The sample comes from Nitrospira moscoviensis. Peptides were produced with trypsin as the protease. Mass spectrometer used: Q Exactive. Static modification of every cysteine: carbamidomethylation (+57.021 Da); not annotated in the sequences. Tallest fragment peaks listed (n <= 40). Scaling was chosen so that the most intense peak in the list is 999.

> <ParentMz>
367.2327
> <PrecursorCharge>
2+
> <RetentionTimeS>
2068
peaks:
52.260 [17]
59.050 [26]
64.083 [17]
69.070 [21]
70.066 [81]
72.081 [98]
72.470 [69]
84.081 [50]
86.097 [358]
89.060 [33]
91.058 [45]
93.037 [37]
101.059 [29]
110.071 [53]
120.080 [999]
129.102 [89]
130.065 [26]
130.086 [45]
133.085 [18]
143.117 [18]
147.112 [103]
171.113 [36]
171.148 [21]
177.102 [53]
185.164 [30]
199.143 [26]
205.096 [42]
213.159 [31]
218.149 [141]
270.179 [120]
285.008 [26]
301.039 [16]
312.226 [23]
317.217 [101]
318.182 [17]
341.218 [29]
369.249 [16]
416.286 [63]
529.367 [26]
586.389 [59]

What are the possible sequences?
1. FGIVVAK [99%]

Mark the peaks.
imm(V) = 72.081, imm(K-NH3) = 84.081, imm(L/I) = 86.097, imm(F) = 120.080, y_1-H2O = 129.102, y_1-NH3 = 130.086, internal-GI-CO = 143.117, y_1 = 147.112, internal-GI = 171.113, internal-VV-CO = 171.148, a_2 = 177.102, internal-IV-CO = 185.164, internal-VV = 199.143, b_2 = 205.096, internal-IV = 213.159, y_2 = 218.149, internal-GIV = 270.179, internal-IVV = 312.226, y_3 = 317.217, b_3 = 318.182, internal-GIVV = 369.249, y_4 = 416.286, y_5 = 529.367, y_6 = 586.389

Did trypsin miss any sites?
Zero missed sites.

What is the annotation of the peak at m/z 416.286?
That peak, m/z 416.286, is y_4: the last 4 residues (VVAK), charge 1+.

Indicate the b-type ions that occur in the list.
b2 and b3.